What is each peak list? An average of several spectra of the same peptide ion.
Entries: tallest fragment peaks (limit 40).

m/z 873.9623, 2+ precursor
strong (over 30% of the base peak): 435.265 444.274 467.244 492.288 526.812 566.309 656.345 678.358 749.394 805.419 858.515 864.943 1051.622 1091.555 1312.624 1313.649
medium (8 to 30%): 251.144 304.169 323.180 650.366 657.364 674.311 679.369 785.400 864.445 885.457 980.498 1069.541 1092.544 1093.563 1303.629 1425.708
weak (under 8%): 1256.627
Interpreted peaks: 656.345 y_6, 749.394 b_7, 444.274 y_4, 864.943 prec-H2O++, 1091.555 b_10, 492.288 b_5, 435.265 b_4, 1312.624 y_12, 805.419 y_15++, 678.358 b_6, 1303.629 b_12, 251.144 b_2, 304.169 b_3-H2O, 1069.541 y_10, 785.400 y_7, 980.498 y_9-H2O, 1425.708 y_13, 650.366 a_6, 1092.544 b_10 13C, 679.369 b_6 13C
Putative IDs: {"HLALGWANVEPDTPVK": 0.99}
Matched intensity: 62%
Order not fixed by the main ion series: N8-V9, P11-D12, T13-K16

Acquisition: The sample material stems from Zea mays. Which fragmentation method? CID.